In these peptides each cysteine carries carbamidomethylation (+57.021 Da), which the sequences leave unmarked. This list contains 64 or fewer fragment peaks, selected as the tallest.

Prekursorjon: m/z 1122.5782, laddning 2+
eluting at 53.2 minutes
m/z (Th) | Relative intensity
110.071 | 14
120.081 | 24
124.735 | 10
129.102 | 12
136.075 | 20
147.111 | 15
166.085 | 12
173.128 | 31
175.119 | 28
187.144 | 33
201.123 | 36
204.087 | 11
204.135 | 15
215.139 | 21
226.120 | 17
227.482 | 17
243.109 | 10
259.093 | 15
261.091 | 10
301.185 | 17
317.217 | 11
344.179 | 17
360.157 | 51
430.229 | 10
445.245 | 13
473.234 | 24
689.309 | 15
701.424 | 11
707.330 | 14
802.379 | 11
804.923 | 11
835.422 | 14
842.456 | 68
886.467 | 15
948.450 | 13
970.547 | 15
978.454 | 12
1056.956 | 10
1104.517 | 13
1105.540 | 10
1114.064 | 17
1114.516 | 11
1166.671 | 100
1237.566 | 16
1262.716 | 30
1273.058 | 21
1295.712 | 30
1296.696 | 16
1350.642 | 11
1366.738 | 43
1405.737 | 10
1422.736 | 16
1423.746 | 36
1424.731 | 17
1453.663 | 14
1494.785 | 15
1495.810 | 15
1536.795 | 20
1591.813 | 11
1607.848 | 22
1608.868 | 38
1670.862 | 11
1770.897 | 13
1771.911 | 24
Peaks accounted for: 175.119 is y(1) +R; 842.456 is y(6); 970.547 is y(7) +K; 1166.671 is y(9) +PV; 1295.712 is y(10) +E; 1366.738 is y(11) +A; 1494.785 is y(12) +Q; 1608.868 is y(13) +N; 804.923 is y(13)^2; 1771.911 is y(14) +Y; 886.467 is y(14)^2; 360.157 is b(3) +IMD; 473.234 is b(4) +L; 1591.813 is y(13)-NH3; 445.245 is a(4); 1114.064 is precursor-NH3^2; 243.109 is int(NQ); 120.081 is imm F; 136.075 is imm Y
Sequence: IMDLYNQAEPVKPFLFYR, probability 99%
Formula: C107H158N24O27S
Precursor error: -1.4 ppm
Bonds covered: 10 of 17
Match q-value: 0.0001
Source protein: Interleukin-1 (IL36G, F1MYY4)
Protein positions: 101-118
Organism: Bos taurus
Measured neutral mass: 2243.142 Da
Order not shown by the fragments: I1-D3, P10-V11, P13-Y17

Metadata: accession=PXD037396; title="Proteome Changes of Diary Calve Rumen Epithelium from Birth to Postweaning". Taxonomy: Bos taurus. Experimental condition: strain: Holstein; material: rumen epithelium. Enzyme: trypsin. Run on Q Exactive HF, fragmented with HCD.